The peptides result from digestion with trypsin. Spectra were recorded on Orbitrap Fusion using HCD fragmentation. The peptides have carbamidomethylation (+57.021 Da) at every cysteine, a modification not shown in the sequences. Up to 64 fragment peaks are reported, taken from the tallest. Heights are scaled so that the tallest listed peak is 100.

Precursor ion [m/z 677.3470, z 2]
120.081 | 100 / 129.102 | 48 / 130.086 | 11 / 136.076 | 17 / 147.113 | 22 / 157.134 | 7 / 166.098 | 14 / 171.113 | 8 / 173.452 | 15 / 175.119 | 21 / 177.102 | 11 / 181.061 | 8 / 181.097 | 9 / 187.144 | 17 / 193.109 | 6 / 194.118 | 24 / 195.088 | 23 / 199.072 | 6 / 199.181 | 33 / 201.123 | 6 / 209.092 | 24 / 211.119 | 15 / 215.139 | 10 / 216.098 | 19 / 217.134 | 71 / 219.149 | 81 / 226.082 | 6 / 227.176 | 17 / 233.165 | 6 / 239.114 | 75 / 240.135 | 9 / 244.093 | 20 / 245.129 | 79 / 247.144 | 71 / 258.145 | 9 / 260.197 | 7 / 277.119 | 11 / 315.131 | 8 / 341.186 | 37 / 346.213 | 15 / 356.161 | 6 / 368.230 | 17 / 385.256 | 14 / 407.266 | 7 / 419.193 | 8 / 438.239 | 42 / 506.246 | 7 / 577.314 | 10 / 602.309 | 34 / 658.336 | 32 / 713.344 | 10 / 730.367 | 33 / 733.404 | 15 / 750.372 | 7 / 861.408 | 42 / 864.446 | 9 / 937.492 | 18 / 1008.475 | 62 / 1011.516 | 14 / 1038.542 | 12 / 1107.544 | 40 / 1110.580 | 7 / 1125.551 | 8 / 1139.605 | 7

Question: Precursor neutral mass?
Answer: 1352.679 Da, from (m/z − 1.00728) × 2.

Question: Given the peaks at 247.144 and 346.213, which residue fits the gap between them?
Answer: Subtraction gives 99.069, which matches the residue mass of valine (V) (99.068).

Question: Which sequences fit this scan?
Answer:
1. FVVFMQGCPLR	confident

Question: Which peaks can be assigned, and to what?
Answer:
imm(F) 120.081
y1 175.119
a2 219.149
b2 247.144
b3 346.213
y3-NH3 368.230
y3 385.256
internal VFMQ 506.246
y5 602.309
y6-NH3 713.344
y6 730.367
y7 861.408
y8 1008.475
y9 1107.544